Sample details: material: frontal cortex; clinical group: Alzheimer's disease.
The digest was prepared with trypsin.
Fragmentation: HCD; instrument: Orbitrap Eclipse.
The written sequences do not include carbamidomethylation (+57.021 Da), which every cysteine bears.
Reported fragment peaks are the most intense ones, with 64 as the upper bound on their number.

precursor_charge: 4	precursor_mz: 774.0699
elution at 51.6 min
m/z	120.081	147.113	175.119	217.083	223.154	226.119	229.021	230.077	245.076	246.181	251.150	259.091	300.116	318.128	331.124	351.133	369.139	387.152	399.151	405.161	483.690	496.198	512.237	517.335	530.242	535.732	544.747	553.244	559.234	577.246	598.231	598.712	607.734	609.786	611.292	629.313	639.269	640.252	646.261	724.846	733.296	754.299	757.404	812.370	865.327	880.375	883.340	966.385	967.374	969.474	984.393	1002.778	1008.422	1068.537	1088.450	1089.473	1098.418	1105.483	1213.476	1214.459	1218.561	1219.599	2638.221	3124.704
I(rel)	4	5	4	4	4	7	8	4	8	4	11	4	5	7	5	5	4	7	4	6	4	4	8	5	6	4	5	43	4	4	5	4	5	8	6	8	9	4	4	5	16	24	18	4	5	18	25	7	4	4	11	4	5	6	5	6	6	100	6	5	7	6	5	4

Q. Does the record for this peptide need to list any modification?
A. No modifications to list.

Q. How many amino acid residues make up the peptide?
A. Residues: 27.

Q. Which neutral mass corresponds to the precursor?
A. A neutral mass of 3092.250 Da follows from (m/z − 1.00728) × 4.

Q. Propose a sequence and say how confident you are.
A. HLGSEDDETNDEESSTEIPQFSSCSHR (very high, 99%)

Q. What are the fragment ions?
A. y(9) = 1105.483, y(9)++ = 553.244, b(8) = 883.340, b(7) = 754.299, y(7) = 880.375, y(6) = 733.296, b(9) = 984.393, b(2) = 251.150, b(6) = 639.269, int ED = 245.076, y(10)++ = 609.786, b(9)-H2O = 966.385, int PQ = 226.119, y(10) = 1218.561, int STE = 318.128, b(11) = 1213.476, int ESST = 405.161, b(10) = 1098.418, y(9)-NH3 = 1088.450, b(11)-H2O++ = 598.231, b(8)-H2O = 865.327, int TND = 331.124, y(8) = 1008.422, int STE-H2O = 300.116, y(12)++ = 724.846, b(11)-NH3++ = 598.712, int ND = 230.077, int EE = 259.091, int SE = 217.083, b(9)-H2O++ = 483.690, immonium F = 120.081, a(2) = 223.154, y(1) = 175.119, y(8)-NH3++ = 496.198, y(5) = 646.261, y(4) = 559.234

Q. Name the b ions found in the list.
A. b2, b6, b7, b8, b9, b10 and b11.

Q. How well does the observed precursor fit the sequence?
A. The calculated m/z comes out at 774.0707, for an error of -1.0 ppm.

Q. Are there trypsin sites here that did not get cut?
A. There are none.